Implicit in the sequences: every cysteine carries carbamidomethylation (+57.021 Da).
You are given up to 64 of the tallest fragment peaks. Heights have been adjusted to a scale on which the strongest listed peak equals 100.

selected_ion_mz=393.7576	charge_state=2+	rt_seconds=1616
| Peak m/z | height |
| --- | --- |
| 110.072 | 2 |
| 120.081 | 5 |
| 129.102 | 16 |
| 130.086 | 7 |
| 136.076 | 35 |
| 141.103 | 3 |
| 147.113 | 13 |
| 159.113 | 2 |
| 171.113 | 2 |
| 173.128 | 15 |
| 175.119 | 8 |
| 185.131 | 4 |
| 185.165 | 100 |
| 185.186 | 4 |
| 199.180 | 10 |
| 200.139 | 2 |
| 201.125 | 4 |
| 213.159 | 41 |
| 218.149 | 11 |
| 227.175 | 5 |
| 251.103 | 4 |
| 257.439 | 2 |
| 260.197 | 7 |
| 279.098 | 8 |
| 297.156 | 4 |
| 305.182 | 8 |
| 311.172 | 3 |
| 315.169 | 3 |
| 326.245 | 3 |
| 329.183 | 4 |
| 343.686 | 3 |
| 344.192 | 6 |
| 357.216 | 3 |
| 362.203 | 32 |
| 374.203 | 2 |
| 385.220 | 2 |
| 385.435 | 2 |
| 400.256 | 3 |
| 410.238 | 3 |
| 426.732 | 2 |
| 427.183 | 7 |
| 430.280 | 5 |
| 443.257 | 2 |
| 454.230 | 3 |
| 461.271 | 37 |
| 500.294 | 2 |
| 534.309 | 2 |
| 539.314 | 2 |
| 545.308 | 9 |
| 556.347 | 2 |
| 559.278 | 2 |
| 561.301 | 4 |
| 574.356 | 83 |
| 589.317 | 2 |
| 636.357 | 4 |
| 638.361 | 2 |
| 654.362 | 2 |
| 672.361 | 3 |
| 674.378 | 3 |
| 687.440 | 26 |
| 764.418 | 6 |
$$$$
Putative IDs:
- VLLVGSAK, 0.95
Chemical formula: C36H67N9O10
Mass error: -0.6 ppm
Bonds covered: 7 of 7
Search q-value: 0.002
Observed mass: 785.501 Da
Order not fixed by the main ion series: none
Ions assigned:
129.102 y(1)-H2O
130.086 y(1)-NH3
147.113 y(1)
185.165 a(2)
199.180 internal LL-CO
200.139 y(2)-H2O
201.125 y(2)-NH3
213.159 b(2)
218.149 y(2)
227.175 internal LL
305.182 y(3)
315.169 internal VGSA
326.245 b(3)
344.192 y(4)-H2O
357.216 internal LVGS
362.203 y(4)
443.257 y(5)-H2O
461.271 y(5)
556.347 y(6)-H2O
574.356 y(6)
687.440 y(7)

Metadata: Organisms in this study: Homo sapiens and Mus musculus. Recorded for this sample: strain: C57BL/6; material: cerebellum; genotype: wild type; extract: whole tissue lysate (8 M urea); method: Orbitrap Exploris 480. Digestion enzyme: trypsin. Fragmented using HCD.